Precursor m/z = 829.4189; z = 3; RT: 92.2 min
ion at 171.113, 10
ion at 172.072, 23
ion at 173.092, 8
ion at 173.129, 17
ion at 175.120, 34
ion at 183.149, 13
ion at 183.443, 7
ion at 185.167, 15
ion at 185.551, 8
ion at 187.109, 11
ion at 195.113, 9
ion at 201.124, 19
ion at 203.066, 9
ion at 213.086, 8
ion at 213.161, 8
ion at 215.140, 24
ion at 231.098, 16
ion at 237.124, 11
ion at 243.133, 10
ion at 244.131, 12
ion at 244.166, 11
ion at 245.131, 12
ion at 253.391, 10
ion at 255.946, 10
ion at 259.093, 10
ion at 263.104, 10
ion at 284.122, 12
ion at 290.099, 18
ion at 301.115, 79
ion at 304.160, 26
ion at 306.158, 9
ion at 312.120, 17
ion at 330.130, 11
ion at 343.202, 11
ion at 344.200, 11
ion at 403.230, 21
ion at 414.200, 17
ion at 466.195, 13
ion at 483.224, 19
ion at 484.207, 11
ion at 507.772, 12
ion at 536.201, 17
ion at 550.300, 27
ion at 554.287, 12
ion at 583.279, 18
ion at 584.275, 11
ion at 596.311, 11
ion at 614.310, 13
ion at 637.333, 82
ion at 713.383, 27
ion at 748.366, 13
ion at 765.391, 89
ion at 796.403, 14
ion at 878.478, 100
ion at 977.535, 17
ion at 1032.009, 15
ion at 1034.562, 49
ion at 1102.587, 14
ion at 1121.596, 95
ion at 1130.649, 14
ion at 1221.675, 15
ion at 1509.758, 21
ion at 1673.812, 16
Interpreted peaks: b2 172.072, internal IS-CO 173.129, y1 175.120, internal LV-CO 185.167, internal VS 187.109, internal IS 201.124, internal SD 203.066, internal LV 213.161, internal EI-CO 215.140, internal EI 243.133, internal VSG 244.131, internal SSD 290.099, b3 301.115, y2 304.160, y3 403.230, b4 414.200, b5-H2O 483.224, b5-NH3 484.207, y4 550.300, b6-H2O 596.311, b6 614.310, y5 637.333, b7 713.383, y6-NH3 748.366, y6 765.391, y7 878.478, y8 977.535, y9 1034.562, y10 1121.596, y14 1509.758
Shortlist:
1. NGEISLVTYSSDVSGVIQSFVER: 99%
Formula: C108H172N28O39
Monoisotopic mass: 2485.2336 Da
Backbone bonds with an ion: 16 of 22
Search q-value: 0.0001
Stretches of unproven order: N1-G2, S5-L6, T8-Y9, S10-V13

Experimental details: The proteins had been digested by trypsin. Tandem mass spectra were obtained by HCD.